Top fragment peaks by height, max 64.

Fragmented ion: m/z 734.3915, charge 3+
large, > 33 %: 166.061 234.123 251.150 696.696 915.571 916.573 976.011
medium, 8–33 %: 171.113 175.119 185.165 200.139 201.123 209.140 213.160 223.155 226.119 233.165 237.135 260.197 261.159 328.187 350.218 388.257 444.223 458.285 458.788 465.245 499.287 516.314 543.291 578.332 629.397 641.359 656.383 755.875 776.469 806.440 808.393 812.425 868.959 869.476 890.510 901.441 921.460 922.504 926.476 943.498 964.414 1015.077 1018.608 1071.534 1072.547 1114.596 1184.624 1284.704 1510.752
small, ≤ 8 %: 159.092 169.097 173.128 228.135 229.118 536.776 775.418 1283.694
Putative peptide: IHVDIIDDFDKNFIQQLK (confidence 99%)
Theoretical neutral mass: 2200.1528 Da | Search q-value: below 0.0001 | Protein match: Uridine 5'-monophosphate synthase (100123466, A0A7M7GGZ4) | Protein positions: 270-287 | Protein's organism: Nasonia vitripennis
Peak identities: 260.197 [y2], 388.257 [y3], 516.314 [y4], 629.397 [y5], 776.469 [y6], 890.510 [y7], 1018.608 [y8], 1510.752 [y12], 755.875 [y12 2+], 812.425 [y13 2+], 868.959 [y14 2+], 926.476 [y15 2+], 976.011 [y16 2+], 696.696 [y17 3+], 251.150 [b2], 350.218 [b3], 465.245 [b4], 578.332 [b5], 806.440 [b7], 921.460 [b8], 499.287 [y4-NH3], 223.155 [a2], 201.123 [internal DI-CO], 209.140 [internal HV-CO], 229.118 [internal DI], 233.165 [internal FI-CO], 237.135 [internal HV], 261.159 [internal FI], 328.187 [internal VDI]
Probable co-eluting peptide: AVGQEITRTDLVPAFQVLLK/3 at m/z 733.42, with 171.113 [b2], 228.135 [b3], 915.571 [y8], 1184.624 [b11], 1283.694 [b12]

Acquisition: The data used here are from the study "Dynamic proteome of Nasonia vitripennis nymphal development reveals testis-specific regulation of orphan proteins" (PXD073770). The sample was sourced from Nasonia vitripennis. Proteolysis was carried out with trypsin. The instrument used was Q Exactive HF.